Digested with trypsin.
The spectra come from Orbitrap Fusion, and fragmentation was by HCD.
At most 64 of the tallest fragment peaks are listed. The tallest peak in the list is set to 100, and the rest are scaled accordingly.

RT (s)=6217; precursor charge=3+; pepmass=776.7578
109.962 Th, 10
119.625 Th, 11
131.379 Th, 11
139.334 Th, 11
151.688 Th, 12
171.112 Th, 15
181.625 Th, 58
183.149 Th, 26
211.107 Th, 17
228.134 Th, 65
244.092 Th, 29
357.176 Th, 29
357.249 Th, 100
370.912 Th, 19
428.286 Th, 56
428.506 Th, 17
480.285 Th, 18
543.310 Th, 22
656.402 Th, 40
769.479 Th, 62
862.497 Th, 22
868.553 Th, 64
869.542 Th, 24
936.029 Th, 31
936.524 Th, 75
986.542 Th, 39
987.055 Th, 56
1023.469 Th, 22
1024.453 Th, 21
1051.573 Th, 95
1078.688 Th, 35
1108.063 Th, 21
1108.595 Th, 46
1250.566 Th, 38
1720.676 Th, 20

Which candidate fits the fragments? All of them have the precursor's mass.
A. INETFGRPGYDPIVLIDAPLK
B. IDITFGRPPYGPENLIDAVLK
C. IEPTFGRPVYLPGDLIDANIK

Answer: A
Matched b and y ions per candidate: 13 for A, 0 for B and 0 for C.

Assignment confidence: very high
Peak identities: 211.107: b2-NH3 | 228.134: b2 | 244.092: internal-NE | 357.176: b3 | 357.249: y3 | 428.286: y4 | 543.310: y5 | 656.402: y6 | 769.479: y7 | 862.497: y16 2+ | 868.553: y8 | 936.029: y17 2+ | 986.542: y18 2+ | 1078.688: y10 | 1250.566: b11